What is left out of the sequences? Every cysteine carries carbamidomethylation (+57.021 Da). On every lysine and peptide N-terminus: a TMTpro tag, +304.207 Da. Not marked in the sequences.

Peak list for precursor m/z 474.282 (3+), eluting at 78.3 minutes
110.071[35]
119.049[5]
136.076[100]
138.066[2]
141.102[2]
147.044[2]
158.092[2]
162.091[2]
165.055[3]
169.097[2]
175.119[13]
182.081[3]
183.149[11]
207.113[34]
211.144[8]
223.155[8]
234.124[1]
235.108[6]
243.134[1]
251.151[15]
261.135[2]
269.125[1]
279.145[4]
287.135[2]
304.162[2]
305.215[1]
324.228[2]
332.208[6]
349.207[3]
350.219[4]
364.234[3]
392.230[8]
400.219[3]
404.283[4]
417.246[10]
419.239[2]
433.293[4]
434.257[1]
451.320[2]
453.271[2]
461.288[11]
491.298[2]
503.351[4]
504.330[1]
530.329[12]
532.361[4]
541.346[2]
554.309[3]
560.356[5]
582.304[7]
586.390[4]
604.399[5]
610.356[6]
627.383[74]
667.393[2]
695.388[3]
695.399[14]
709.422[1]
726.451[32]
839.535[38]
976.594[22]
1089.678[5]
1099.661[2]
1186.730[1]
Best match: QPPVDEK - likely, 70%
Precursor neutral mass: 1419.824 Da
Labelled peaks: b3 627.383 | b4 726.451 | b2 530.329 | b3-NH3 610.356 | y3 695.388 | y1 451.320 | whole tag 305.215 | b4-NH3 709.422

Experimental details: Biological source: Rattus norvegicus. Recorded for this sample: material: hippocampus; time: young adult (8 weeks old at start); tmt mix: ethanol gavage and water gavage rats; fraction: 4. The enzyme used for digestion was trypsin. The mass spectrometer used for acquisition was Q Exactive HF.